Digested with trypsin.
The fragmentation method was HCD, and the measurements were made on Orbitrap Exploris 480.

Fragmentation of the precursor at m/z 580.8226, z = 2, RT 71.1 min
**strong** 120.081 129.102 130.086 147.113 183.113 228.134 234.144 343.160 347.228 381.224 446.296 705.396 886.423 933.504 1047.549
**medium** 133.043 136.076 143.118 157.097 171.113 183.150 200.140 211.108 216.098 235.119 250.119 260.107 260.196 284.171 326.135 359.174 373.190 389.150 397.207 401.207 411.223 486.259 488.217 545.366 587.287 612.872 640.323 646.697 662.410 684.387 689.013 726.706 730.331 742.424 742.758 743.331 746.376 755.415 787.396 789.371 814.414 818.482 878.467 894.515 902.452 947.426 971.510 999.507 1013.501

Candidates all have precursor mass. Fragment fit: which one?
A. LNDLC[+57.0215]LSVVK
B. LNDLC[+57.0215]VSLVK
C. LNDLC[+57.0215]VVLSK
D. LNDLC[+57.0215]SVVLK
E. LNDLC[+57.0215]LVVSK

C, sequence LNDLC[+57.0215]VVLSK. Number of matched b and y ions: 8 for A, 9 for B, 12 for C, 9 for D and 9 for E.

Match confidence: high
Fragment annotation: 147.113 = y1; 129.102 = y1-H2O; 343.160 = b3; 705.396 = y6; 234.144 = y2; 933.504 = y8; 347.228 = y3; 130.086 = y1-NH3; 228.134 = b2; 1047.549 = y9; 446.296 = y4; 359.174 = int C[+57.0215]VV; 133.043 = imm(C(cam)); 818.482 = y7; 211.108 = b2-NH3; 545.366 = y5; 488.217 = int DLC[+57.0215]V; 814.414 = b7; 326.135 = b3-NH3; 200.140 = a2; 389.150 = int DLC[+57.0215]; 373.190 = int LC[+57.0215]V